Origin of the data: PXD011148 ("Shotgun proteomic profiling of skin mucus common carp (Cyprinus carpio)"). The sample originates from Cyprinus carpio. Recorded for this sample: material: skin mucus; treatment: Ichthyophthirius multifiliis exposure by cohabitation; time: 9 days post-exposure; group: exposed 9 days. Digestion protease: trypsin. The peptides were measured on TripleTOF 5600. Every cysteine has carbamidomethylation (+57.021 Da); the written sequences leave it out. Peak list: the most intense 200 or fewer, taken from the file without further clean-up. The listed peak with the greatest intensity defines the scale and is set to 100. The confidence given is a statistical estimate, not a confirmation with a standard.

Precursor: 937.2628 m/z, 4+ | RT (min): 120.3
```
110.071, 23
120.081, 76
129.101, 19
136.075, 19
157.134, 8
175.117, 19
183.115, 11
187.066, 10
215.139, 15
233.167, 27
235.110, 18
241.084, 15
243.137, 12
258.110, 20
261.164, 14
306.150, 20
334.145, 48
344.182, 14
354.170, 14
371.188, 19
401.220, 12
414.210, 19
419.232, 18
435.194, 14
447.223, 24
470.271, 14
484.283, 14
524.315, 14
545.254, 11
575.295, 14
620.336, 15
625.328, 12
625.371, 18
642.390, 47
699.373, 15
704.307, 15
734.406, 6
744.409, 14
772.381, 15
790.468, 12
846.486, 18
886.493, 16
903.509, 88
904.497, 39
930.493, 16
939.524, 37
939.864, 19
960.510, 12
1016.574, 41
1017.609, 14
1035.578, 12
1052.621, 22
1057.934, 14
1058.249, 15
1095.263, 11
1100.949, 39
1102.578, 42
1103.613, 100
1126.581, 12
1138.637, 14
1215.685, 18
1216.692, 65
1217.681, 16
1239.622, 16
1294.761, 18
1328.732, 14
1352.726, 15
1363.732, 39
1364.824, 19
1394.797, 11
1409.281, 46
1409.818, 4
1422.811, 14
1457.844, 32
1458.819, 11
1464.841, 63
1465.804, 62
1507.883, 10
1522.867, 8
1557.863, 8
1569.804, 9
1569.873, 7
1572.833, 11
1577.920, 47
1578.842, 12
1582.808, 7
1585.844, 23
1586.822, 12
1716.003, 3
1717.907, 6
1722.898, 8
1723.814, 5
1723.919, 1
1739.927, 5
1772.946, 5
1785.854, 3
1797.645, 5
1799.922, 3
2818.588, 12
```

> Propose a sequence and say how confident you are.
ADFIQELLPSAERTALLYHLTFLSLGGFPKLER (confidence 0.99)

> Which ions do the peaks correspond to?
y10 (1103.61), y8 (903.51), Imm-F (120.08), y11 (1216.69), y13 (1464.84), b3 (334.15), y5 (642.39), y14 (1577.92), y9 (1016.57), y16^2+ (939.52), b4 (447.22), Imm-H (110.07), y18^2+ (1052.62), int QE (258.11), a3 (306.15), Imm-Y (136.08), y1 (175.12), y7 (846.49), y5-NH3 (625.37), a4 (419.23), y8-NH3 (886.49), b8 (930.49), int LT (215.14), y28^3+ (1057.93), y20^2+ (1138.64)

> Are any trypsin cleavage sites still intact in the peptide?
2: after R13 and K30.

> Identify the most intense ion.
The identity of the m/z 1103.613 peak is y10: the last 10 residues (SLGGFPKLER), charge 1+.

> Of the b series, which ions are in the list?
b3, b4 and b8.

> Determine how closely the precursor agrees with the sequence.
From the calculated m/z, 937.2634, an error of -0.6 ppm follows.